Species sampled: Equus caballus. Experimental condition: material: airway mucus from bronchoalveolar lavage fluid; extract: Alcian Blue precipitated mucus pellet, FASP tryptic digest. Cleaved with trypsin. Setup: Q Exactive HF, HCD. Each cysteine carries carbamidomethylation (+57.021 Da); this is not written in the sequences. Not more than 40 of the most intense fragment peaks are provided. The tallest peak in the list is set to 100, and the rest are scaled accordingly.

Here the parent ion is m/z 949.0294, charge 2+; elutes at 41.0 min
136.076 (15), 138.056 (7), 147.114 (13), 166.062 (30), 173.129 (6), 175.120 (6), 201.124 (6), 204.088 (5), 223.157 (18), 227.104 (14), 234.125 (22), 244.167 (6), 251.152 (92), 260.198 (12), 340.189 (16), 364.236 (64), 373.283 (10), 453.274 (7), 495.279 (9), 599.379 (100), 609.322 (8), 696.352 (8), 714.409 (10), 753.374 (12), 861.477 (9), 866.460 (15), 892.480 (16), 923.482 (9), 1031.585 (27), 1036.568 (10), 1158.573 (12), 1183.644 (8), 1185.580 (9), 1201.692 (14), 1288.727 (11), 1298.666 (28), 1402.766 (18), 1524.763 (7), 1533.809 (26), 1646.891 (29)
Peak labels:
147.114,y1
260.198,y2
373.283,y3
599.379,y5
714.409,y6
861.477,y7
1031.585,y9
1201.692,y11
1288.727,y12
1402.766,y13
1533.809,y14
1646.891,y15
892.480,y16(2+)
251.152,b2
364.236,b3
495.279,b4
609.322,b5
696.352,b6
753.374,b7
866.460,b8
923.482,b9
1036.568,b10
1183.644,b11
1298.666,b12
1524.763,b14
223.157,a2
227.104,internal-PE
340.189,internal-PEL
453.274,internal-PELL
Peptide: IHLMNSGIGLFDPELLK
Posterior probability: 90%
Also possible: none
Elemental formula: C87H141N21O24S
Precursor mass error: +13.9 ppm
Cleavages seen: 15 of 16
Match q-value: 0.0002
Order taken from the database: P13-E14